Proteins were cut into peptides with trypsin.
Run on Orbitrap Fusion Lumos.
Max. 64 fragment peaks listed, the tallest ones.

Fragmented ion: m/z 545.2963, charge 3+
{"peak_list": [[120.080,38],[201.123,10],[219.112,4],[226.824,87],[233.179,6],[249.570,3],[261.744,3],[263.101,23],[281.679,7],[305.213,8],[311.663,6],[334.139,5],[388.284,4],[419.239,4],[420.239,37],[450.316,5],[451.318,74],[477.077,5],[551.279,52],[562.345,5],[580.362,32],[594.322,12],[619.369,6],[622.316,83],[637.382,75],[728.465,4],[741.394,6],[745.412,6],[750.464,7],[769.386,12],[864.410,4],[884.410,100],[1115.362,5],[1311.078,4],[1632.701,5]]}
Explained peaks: [(120.08, "immonium F"), (219.11, "int. AF"), (263.10, "int. FD"), (281.68, "y2-H2O++"), (305.21, "cleaved tag"), (334.14, "int. AFD"), (420.24, "b1"), (451.32, "y1"), (551.28, "b2"), (562.35, "y2-H2O"), (580.36, "y2"), (594.32, "a3"), (619.37, "y3-H2O"), (622.32, "b3"), (637.38, "y3"), (741.39, "a4"), (750.46, "y4"), (769.39, "b4"), (884.41, "b5")]
Rank 1: (+304.21)-N(+0.98)MAFDLGEK(+304.21) (confidence 0.99)
Mods: a TMTpro tag on the N-terminus, deamidation on N1 and a TMTpro tag on K9
Matched intensity: 78%
Bonds covered: 8 of 8
Observed mass: 1632.867 Da